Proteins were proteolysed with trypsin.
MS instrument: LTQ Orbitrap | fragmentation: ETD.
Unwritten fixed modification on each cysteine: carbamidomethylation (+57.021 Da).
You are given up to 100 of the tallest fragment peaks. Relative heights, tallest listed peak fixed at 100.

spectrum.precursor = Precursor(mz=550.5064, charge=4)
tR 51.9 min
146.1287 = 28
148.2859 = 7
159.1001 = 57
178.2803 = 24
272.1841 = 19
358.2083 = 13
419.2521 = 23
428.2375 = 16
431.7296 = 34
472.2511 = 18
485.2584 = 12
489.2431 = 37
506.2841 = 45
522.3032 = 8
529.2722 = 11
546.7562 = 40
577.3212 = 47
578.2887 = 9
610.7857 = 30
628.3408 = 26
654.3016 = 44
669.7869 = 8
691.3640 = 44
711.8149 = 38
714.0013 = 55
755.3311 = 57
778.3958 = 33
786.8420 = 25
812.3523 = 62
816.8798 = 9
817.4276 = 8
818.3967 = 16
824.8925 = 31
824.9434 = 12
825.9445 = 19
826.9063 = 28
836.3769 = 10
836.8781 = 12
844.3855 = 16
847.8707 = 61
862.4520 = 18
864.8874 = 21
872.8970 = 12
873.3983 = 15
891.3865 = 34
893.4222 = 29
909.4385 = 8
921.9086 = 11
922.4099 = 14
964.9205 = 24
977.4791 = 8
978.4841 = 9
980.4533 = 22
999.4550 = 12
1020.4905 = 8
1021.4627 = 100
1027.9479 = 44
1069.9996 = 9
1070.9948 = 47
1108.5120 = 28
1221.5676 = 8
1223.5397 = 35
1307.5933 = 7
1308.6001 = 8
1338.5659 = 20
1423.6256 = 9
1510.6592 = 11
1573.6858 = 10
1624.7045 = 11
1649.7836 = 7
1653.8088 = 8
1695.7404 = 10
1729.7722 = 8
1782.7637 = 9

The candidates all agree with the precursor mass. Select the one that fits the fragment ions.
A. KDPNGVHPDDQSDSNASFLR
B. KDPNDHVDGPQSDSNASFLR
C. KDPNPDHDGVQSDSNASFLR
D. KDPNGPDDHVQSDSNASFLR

KDPNGVHPDDQSDSNASFLR, choice A.

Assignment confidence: near certain, 99%
Fragment ions:
146.13 → c1
159.10 → z1
272.18 → z2
358.21 → c3
419.25 → z3
431.73 → c8++
472.25 → c4
489.24 → c9++
506.28 → z4
522.30 → y4
529.27 → c5
546.76 → c10++
577.32 → z5
610.79 → c11++
628.34 → c6
654.30 → c12++
669.79 → z12++
691.36 → z6
711.81 → c13++
755.33 → c14++
778.40 → z7
786.84 → z14++
812.35 → c15++
836.38 → z15++
836.88 → z15++ M+1
847.87 → c16++
862.45 → c8
864.89 → z16++
891.39 → c17++
893.42 → z8
909.44 → y8
921.91 → z17++
922.41 → z17++ M+1
964.92 → c18++
977.48 → c9
978.48 → c9 M+1
980.45 → z9
1021.46 → c19++
1027.95 → z19++
1108.51 → z10
1223.54 → z11
1307.59 → c12
1308.60 → c12 M+1
1338.57 → z12
1573.69 → z14+H
1729.77 → z16+H